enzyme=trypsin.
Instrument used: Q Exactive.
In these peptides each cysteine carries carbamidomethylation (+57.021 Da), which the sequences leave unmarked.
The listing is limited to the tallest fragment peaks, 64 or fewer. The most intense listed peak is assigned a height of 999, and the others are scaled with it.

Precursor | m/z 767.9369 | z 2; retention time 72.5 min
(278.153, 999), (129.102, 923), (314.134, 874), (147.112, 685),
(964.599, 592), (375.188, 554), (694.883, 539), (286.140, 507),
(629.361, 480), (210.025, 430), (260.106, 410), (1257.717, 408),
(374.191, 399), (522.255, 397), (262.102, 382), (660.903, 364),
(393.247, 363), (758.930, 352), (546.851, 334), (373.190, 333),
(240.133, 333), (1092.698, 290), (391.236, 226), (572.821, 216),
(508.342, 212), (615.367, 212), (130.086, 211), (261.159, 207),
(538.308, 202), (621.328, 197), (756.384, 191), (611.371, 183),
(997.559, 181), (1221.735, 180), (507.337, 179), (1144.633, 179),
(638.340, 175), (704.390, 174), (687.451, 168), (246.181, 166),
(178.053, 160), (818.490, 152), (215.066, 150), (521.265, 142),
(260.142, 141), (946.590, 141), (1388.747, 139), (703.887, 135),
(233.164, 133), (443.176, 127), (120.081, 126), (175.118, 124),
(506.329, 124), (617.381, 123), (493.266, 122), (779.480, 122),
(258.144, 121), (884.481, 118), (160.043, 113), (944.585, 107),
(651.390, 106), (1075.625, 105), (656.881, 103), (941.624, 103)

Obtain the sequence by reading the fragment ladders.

Precursor neutral mass is 1533.859 Da (m/z 767.9369, charge state 2+).

y ions, from the C-terminus, starting at water plus a proton (19.018):
y1 147.112: +128.094 = K
y2 278.153: +131.041 = M
y3 391.236: +113.083 = L/I
y4 538.308: +147.072 = F
y5 651.390: +113.082 = L/I
y6 779.480: +128.090 = K
y8 964.599: +185.119 = a gap (could be G + K, in either order)
y9 1092.698: +128.099 = K
y10 1221.735: +129.037 = E
MH+ exceeds the last y ion by 313.13, corresponding to an unassigned stretch

b series (read from the N-terminus; start 1.007, a proton):
b(n) 215.066: +214.059 = an unassigned stretch
b(n) 314.134: +99.068 = V
b(n) 443.176: +129.042 = E
b(n) 756.384: +313.208 = an unassigned stretch
b(n) 884.481: +128.097 = K
b(n) 997.559: +113.078 = L/I
b(n) 1144.633: +147.074 = F
b(n) 1257.717: +113.084 = L/I
b(n) 1388.747: +131.030 = M
MH+ less water exceeds the last b ion by 128.11, corresponding to K

What the steps support is [214.059 Da]VEK[185.119 Da]KLFLMK; they leave the rest open. Mass does not tell L from I, so L stands for either.

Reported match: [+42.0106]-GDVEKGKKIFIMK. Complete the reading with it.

[+42.0106]-GD accounts for the 214.059 gap (calc. 214.059).
GK accounts for the 185.119 gap (calc. 185.116).
Its calculated mass is 1533.859 Da, and the precursor gives 1533.859.

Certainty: firm, 99%
Fragment annotation: F immonium at 120.081, y_1-H2O+ at 129.102, y_1-NH3+ at 130.086, y_1+ at 147.112, b_2+ at 215.066, internal IF-CO at 233.164, internal EK-H2O at 240.133, internal EK at 258.144, y_2-H2O+ at 260.142, internal IF at 261.159, y_2+ at 278.153, a_3+ at 286.140, b_3+ at 314.134, y_3+ at 391.236, b_4+ at 443.176, y_4+ at 538.308, y_9++ at 546.851, b_10++ at 572.821, y_10++ at 611.371, b_11++ at 629.361, y_5+ at 651.390, y_11++ at 660.903, b_12++ at 694.883, b_7+ at 756.384, parent-H2O++ at 758.930, y_6+ at 779.480, b_8+ at 884.481, y_8+ at 964.599, b_9+ at 997.559, y_9+ at 1092.698, b_10+ at 1144.633, y_10+ at 1221.735, b_11+ at 1257.717, b_12+ at 1388.747